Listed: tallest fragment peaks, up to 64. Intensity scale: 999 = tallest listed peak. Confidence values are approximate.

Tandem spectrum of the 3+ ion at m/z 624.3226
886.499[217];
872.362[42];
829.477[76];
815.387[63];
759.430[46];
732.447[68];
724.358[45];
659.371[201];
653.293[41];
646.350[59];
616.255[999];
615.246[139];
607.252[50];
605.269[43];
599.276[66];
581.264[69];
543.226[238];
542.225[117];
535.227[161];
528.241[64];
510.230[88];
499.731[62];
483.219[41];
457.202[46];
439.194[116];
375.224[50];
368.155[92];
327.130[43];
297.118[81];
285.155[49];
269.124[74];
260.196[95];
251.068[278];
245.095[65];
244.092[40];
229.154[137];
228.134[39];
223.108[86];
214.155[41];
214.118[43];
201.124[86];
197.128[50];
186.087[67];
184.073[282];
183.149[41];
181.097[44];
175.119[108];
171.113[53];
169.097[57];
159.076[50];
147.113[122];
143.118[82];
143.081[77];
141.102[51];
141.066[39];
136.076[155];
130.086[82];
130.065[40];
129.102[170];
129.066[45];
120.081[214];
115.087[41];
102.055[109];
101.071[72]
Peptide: EGGAAAAAASDIGGLGQVDLK
Assignment confidence: 99%
Runners-up: none in contention
Monoisotopic mass: 1869.9432 Da; Precursor error: +1.5 ppm; Intensity explained: 32%; Backbone bonds with an ion: 10 of 20; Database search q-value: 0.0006; From protein: SAP domain-containing protein (D9Q98_005009, A0A9D4TPL9); Position in protein: 148-168; Observed mass: 1869.946 Da
Annotation: 101.071 Q immonium, 102.055 a1, 129.102 y1-H2O, 130.086 y1-NH3, 147.113 y1, 159.076 a2, 186.087 int. GGA, 214.118 int. AAA, 228.134 int. IGG, 244.092 b3, 260.196 y2, 285.155 int. GQV, 297.118 b4-H2O, 368.155 b5-H2O, 375.224 y3, 439.194 b6-H2O, 457.202 b6, 510.230 b7-H2O, 528.241 b7, 581.264 b8-H2O, 599.276 b8, 659.371 y6, 829.477 y8, 886.499 y9

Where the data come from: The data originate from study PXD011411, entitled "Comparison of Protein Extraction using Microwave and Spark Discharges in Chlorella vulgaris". The biological material was derived from Chlorella vulgaris. The proteins were cleaved with trypsin. Acquired on Q Exactive with HCD.